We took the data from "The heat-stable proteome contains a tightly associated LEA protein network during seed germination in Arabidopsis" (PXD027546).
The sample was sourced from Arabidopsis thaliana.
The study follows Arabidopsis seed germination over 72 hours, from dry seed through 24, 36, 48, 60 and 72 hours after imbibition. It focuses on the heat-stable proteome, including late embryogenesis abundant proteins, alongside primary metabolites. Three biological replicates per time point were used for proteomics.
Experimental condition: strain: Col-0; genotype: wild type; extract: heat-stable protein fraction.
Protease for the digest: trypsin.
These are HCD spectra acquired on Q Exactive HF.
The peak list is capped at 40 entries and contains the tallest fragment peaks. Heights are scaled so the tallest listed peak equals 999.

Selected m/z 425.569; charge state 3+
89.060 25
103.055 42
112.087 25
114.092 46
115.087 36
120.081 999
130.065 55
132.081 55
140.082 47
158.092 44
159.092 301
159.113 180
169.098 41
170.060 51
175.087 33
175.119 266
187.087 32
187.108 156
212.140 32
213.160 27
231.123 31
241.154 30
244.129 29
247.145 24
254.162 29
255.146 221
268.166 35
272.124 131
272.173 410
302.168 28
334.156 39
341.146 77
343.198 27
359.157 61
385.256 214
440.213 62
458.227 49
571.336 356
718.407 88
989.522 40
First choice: VSVGDVFWIPR
Match probability: 99%
Calculated monoisotopic mass: 1273.6819 Da
Bonds covered: 9 of 10
Measured neutral mass: 1273.685 Da
Ions assigned: R-NH3 immonium 112.087 | F immonium 120.081 | y1-NH3 158.092 | W immonium 159.092 | a2 159.113 | b2-H2O 169.098 | y1 175.119 | b2 187.108 | internal SVG 244.129 | internal VF 247.145 | y2-H2O 254.162 | y2-NH3 255.146 | b3-H2O 268.166 | internal VGD 272.124 | y2 272.173 | internal FW 334.156 | b4 343.198 | internal SVGD 359.157 | y3 385.256 | b5-H2O 440.213 | b5 458.227 | y4 571.336 | y5 718.407 | y8 989.522